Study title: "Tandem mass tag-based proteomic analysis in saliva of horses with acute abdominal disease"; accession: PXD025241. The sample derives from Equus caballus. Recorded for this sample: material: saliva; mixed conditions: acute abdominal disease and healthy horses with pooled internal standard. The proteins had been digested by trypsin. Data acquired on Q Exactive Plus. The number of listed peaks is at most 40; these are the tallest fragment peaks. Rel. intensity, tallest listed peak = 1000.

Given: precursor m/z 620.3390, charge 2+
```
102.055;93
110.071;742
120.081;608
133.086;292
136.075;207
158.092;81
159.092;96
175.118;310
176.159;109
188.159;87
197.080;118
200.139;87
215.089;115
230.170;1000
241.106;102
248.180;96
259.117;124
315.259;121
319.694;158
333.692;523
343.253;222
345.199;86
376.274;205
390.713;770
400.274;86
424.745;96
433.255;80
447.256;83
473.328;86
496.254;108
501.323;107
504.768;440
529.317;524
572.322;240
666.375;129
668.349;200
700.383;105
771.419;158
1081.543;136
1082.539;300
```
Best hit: [+229.1629]-LNDQAFFR [99%]
Modifications: a TMT 6/10/11-plex tag on the N-terminus
Theoretical neutral mass: 1238.6611 Da
Share of listed intensity explained: 33%
From protein: Zinc-alpha-2-glycoprotein (AZGP1, A0A3Q2I8Y6)
Termini: one end was not made by the enzyme
Order taken from the database: N2-D3
Fragment annotation:
m/z 120.081: immonium F
m/z 158.092: y1-NH3
m/z 175.118: y1
m/z 230.170: tag ion
m/z 315.259: a1
m/z 343.253: b1
m/z 572.322: b3
m/z 668.349: y5
m/z 700.383: b4
m/z 771.419: b5